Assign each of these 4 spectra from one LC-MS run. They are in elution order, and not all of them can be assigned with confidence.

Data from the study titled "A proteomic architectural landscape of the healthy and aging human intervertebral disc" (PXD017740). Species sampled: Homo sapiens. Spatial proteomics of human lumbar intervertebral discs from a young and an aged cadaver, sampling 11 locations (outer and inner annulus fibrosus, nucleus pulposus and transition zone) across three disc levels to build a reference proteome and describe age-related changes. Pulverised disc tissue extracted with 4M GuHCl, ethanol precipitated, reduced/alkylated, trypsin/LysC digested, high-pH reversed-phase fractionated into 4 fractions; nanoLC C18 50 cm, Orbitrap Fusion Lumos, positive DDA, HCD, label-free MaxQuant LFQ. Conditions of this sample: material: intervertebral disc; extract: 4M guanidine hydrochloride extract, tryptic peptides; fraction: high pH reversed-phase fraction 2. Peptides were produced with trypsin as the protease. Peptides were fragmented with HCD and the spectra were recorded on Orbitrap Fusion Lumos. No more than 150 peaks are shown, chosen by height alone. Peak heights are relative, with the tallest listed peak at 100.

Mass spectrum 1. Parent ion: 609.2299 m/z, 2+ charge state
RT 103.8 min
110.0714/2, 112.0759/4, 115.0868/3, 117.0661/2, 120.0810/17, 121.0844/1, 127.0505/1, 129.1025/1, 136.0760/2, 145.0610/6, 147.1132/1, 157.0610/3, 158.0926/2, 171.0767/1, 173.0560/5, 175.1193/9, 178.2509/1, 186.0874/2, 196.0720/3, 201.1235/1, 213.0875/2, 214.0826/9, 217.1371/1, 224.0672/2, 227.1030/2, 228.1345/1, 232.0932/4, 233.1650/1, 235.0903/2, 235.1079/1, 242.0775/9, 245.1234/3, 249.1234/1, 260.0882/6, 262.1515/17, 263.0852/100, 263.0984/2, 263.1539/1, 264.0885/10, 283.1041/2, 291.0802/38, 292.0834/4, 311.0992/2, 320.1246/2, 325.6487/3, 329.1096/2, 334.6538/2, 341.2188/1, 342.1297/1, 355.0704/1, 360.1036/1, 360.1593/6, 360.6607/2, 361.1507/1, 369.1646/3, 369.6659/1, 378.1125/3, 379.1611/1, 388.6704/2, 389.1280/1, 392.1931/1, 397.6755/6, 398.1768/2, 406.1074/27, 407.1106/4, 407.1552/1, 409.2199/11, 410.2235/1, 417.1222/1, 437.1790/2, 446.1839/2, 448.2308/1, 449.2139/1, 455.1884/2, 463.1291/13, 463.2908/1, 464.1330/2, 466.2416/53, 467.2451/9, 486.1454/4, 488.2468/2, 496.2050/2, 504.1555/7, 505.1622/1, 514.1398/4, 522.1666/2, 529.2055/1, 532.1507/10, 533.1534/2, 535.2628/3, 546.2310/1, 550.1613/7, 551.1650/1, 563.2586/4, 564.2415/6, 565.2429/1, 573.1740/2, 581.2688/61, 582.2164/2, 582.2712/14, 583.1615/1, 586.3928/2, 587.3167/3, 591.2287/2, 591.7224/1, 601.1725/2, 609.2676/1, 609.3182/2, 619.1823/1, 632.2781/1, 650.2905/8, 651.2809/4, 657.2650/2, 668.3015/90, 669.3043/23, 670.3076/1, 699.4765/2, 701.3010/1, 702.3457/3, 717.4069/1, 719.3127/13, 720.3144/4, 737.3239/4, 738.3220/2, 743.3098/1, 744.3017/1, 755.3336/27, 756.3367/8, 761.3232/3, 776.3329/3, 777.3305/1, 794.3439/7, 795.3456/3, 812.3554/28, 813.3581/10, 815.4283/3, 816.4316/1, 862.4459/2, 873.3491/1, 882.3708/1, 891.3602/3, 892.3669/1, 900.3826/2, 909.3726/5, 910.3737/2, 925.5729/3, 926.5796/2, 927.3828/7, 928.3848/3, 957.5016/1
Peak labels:
a2: 263.0852
y6: 668.3015
y5: 581.2688
y4: 466.2416
b2: 291.0802
y8: 812.3554
b3: 406.1074
y7: 755.3336
y6 M+1: 669.3043
y2: 262.1515
Imm-F: 120.0810
y5 M+1: 582.2712
b4: 463.1291
y3: 409.2199
b5-18: 532.1507
y8 M+1: 813.3581
a2 M+1: 264.0885
y1: 175.1193
int(GSS-18): 214.0826
y4 M+1: 467.2451
int(DGS-18): 242.0775
y6-18: 650.2905
y7 M+1: 756.3367
y8-18: 794.3439
y9: 927.3828
b5: 550.1613
int(GS): 145.0610
y8-18(2+): 397.6755
int(DGS): 260.0882
y5-17: 564.2415
int(DG): 173.0560
y9-18: 909.3726
y5-18: 563.2586
int(GSS): 232.0932
y7-18: 737.3239
b2 M+1: 292.0834
b3 M+1: 407.1106
y6-17: 651.2809
y7-18(2+): 369.1646
y9 M+1: 928.3848
y2-17: 245.1234
a3: 378.1125
y6-18(2+): 325.6487
y8-18 M+1: 795.3456
y9-18(2+): 455.1884
a5: 522.1666
y6(2+): 334.6538
b5-18 M+1: 533.1534
int(FDG): 320.1246
b4 M+1: 464.1330
y8-18(2+) M+1: 398.1768
y9-18 M+1: 910.3737
y1-17: 158.0926
int(GS-28): 117.0661
y7-18 M+1: 738.3220
y3 M+1: 410.2235
y3-17: 392.1931
b5 M+1: 551.1650
y4-18: 448.2308
y4-17: 449.2139
y6 M+2: 670.3076
int(FDGS): 407.1552
y7-18(2+) M+1: 369.6659
y2 M+1: 263.1539
Imm-F M+1: 121.0844
b6-18: 619.1823
y5-17 M+1: 565.2429
int(GS-18): 127.0505
int(FS): 235.1079
Best candidate: C[+39.9949]FDGSSDGFSR, probability 75%

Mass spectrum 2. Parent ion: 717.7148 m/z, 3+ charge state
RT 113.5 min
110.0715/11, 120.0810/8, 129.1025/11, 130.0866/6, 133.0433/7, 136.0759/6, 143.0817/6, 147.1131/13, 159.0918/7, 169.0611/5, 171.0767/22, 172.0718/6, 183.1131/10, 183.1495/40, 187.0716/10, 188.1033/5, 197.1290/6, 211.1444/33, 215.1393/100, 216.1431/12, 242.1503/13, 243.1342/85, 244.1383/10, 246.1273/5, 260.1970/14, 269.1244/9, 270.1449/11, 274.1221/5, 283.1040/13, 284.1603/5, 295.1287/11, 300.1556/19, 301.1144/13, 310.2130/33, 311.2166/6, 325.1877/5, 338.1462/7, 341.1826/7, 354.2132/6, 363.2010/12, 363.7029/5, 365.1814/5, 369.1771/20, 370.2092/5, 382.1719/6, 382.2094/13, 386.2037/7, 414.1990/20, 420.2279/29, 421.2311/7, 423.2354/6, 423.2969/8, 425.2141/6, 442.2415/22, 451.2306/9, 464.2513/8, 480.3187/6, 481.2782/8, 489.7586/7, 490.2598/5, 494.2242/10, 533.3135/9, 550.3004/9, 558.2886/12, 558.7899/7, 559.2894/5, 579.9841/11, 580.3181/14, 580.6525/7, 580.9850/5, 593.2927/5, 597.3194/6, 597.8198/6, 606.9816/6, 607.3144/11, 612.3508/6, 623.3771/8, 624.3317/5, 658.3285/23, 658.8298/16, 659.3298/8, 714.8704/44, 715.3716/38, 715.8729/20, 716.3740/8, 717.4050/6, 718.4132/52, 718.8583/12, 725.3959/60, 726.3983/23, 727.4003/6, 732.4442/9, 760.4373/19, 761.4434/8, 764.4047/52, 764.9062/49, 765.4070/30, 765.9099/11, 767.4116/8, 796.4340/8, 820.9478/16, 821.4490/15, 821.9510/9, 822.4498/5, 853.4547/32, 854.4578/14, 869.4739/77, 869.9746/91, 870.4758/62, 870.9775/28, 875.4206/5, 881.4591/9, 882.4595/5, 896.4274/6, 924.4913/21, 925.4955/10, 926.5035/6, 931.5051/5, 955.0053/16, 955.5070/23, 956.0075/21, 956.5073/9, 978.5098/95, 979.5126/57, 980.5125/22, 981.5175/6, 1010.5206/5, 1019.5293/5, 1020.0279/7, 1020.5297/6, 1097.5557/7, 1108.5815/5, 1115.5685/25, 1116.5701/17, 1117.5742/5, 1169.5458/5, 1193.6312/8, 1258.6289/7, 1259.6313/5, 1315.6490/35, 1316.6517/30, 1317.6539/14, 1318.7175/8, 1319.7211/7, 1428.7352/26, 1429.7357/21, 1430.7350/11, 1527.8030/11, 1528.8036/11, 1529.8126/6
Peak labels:
y13(2+): 764.4047
y13(2+) M+1: 764.9062
y12(2+): 714.8704
y12(2+) M+1: 715.3716
b12-18: 1315.6490
b12-18 M+1: 1316.6517
y13(2+) M+2: 765.4070
y12: 1428.7352
b12-18(2+): 658.3285
y12 M+1: 1429.7357
y12(2+) M+2: 715.8729
b12-18(2+) M+1: 658.8298
y14(2+): 820.9478
y14(2+) M+1: 821.4490
b12-18 M+2: 1317.6539
Imm-H: 110.0715
y13: 1527.8030
y13(2+) M+3: 765.9099
y13 M+1: 1528.8036
b6-17: 607.3144
y12 M+2: 1430.7350
b5-17: 494.2242
y14(2+) M+2: 821.9510
b12-18(2+) M+2: 659.3298
y12(2+) M+3: 716.3740
Imm-W: 159.0918
y13 M+2: 1529.8126
y8-17 M+1: 1020.5297
y8-17: 1019.5293
b9: 931.5051
b4-18: 365.1814
y14(2+) M+3: 822.4498
Best candidate: GPEVQLVAHSPW[+31.9898]LKDSLSR, probability 35%

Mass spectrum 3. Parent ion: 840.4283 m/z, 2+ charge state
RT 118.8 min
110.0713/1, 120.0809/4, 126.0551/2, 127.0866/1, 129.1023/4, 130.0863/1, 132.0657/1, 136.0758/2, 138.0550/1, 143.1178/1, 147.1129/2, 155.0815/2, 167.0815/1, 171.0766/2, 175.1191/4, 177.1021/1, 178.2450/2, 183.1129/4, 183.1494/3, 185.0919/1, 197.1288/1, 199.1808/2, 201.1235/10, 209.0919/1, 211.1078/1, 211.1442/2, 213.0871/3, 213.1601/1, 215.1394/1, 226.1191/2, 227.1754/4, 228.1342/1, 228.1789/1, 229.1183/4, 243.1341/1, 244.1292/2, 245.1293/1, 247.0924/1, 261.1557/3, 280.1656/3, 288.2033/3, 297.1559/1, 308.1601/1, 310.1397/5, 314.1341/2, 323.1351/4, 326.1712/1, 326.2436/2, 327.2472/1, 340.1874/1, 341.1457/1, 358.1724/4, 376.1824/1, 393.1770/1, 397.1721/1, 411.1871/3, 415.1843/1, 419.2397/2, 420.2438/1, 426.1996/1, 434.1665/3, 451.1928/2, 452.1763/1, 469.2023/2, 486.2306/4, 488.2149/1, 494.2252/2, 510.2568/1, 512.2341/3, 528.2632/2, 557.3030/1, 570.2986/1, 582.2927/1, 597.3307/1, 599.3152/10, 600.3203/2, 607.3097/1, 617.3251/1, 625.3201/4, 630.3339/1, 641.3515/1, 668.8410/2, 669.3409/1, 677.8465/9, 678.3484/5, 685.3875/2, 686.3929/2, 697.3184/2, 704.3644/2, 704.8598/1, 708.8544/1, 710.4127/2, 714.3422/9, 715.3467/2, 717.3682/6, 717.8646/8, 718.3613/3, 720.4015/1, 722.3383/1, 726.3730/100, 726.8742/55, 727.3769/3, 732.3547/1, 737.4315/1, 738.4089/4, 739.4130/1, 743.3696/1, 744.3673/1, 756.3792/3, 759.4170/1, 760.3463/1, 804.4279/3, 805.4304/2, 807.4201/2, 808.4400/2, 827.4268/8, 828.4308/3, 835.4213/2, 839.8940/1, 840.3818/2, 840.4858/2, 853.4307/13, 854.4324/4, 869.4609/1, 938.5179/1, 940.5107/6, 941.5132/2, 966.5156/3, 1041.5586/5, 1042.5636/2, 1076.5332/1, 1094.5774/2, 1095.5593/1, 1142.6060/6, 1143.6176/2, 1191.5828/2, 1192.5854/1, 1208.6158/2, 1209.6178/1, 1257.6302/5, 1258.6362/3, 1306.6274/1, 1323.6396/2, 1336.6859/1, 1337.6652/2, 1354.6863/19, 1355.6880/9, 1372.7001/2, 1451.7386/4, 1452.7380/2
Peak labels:
y13(2+): 726.3730
y13(2+) M+1: 726.8742
y12: 1354.6863
b8: 853.4307
a2: 201.1235
y5: 599.3152
y12(2+): 677.8465
y12 M+1: 1355.6880
y6: 714.3422
y7: 827.4268
y13-17(2+): 717.8646
y13-18(2+): 717.3682
y10: 1142.6060
y8: 940.5107
y9: 1041.5586
y11: 1257.6302
y12(2+) M+1: 678.3484
int(PPD): 310.1397
y1-18: 129.1023
y4: 486.2306
b8 M+1: 854.4324
y3: 358.1724
y13: 1451.7386
b2: 229.1183
int(LL): 227.1754
int(PPDTTL): 625.3201
y13-17(2+) M+1: 718.3613
y13(2+) M+2: 727.3769
int(PPDT): 411.1871
int(LP-28): 183.1494
b9: 966.5156
int(PD): 213.0871
y7 M+1: 828.4308
y11 M+1: 1258.6362
int(PPDTT): 512.2341
y2: 261.1557
y2-17: 244.1292
y13 M+1: 1452.7380
y1: 147.1129
y12-17: 1337.6652
int(LL-28): 199.1808
y4-17: 469.2023
int(PDT): 314.1341
y6-17: 697.3184
y12-18(2+): 668.8410
b8-18: 835.4213
y6 M+1: 715.3467
int(PDTTL): 528.2632
int(LP): 211.1442
y10 M+1: 1143.6176
y8 M+1: 941.5132
y5 M+1: 600.3203
y9 M+1: 1042.5636
b3-18: 308.1601
y3-17: 341.1457
y12-18: 1336.6859
y5-17: 582.2927
y12-18(2+) M+1: 669.3409
int(LL) M+1: 228.1789
b7-18: 722.3383
int(PDTTLL): 641.3515
int(PDTT): 415.1843
int(TL-18): 197.1288
b2-18: 211.1078
int(PD-28): 185.0919
b3: 326.1712
a9: 938.5179
y1-17: 130.0863
int(TL): 215.1394
Best candidate: DLPPDTTLLDLQN[-17.0265]NK, probability 45%; DLPPDTTLLDLQNN[-17.0265]K, probability 25%
The site of the modification is ambiguous.

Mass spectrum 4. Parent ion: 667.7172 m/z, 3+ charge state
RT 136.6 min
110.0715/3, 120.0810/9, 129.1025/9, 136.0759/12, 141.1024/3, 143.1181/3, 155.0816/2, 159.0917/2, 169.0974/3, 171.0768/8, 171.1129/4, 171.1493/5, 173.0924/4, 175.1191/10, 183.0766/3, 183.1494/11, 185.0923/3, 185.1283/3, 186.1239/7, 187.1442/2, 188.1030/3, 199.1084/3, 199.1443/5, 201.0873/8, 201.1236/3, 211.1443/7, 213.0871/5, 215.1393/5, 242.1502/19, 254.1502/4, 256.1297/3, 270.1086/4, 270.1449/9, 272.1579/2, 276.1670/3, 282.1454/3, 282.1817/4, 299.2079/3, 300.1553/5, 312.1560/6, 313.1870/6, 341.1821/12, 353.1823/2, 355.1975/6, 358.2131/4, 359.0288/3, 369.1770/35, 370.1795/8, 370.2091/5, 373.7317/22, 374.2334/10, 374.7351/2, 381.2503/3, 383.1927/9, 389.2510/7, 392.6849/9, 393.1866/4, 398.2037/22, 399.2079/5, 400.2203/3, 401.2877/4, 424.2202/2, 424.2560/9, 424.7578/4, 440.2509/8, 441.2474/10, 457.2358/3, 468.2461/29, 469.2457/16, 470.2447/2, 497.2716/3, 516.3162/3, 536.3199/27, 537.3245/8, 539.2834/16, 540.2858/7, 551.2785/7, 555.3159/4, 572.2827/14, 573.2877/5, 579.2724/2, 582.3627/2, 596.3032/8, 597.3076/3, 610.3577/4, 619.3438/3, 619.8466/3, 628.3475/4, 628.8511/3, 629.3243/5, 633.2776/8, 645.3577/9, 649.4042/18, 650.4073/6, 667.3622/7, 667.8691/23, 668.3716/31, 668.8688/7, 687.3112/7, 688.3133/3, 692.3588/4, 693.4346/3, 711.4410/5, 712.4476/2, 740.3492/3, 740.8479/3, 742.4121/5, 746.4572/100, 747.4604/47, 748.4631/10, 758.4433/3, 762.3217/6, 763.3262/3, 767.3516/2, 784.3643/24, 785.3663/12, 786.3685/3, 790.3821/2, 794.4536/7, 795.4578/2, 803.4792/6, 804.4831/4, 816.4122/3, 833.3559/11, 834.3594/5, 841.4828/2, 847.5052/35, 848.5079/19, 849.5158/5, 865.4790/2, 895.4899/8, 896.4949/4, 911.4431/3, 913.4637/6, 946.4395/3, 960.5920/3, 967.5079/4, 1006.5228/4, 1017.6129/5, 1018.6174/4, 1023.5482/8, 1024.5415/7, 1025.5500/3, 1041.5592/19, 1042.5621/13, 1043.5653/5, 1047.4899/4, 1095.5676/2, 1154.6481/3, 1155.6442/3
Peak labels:
y6: 746.4572
y6 M+1: 747.4604
y7: 847.5052
y4: 536.3199
y6(2+): 373.7317
b10: 1041.5592
int(AGI): 242.1502
y7 M+1: 848.5079
y5: 649.4042
b10 M+1: 1042.5621
int(PL-28): 183.1494
y6 M+2: 748.4631
y1: 175.1191
y6(2+) M+1: 374.2334
Imm-F: 120.0810
y7(2+): 424.2560
b2: 201.0873
y4 M+1: 537.3245
b8-18: 895.4899
b10-18: 1023.5482
int(PL): 211.1443
y3-18(2+): 186.1239
y3: 389.2510
y5 M+1: 650.4073
b3: 300.1553
b6: 711.4410
int(IT): 215.1393
y9: 1017.6129
b10 M+2: 1043.5653
y7 M+2: 849.5158
int(PLF): 358.2131
y7(2+) M+1: 424.7578
a2: 173.0924
y9 M+1: 1018.6174
int(AV): 171.1129
b8-18 M+1: 896.4949
b9-17: 967.5079
b12(2+): 628.3475
b6-18: 693.4346
int(AV-28): 143.1181
int(LS): 201.1236
b12-18(2+) M+1: 619.8466
b11: 1154.6481
int(TP): 199.1084
y2: 276.1670
b12(2+) M+1: 628.8511
b2-18: 183.0766
int(LK[+57.0215]): 299.2079
y8: 960.5920
b3-18: 282.1454
b11 M+1: 1155.6442
b12-18(2+): 619.3438
y6(2+) M+2: 374.7351
b6 M+1: 712.4476
a3: 272.1579
int(IT-28): 187.1442
Best candidate: EAVLK[+57.0215]LSDAGITPLFLTR, probability 70%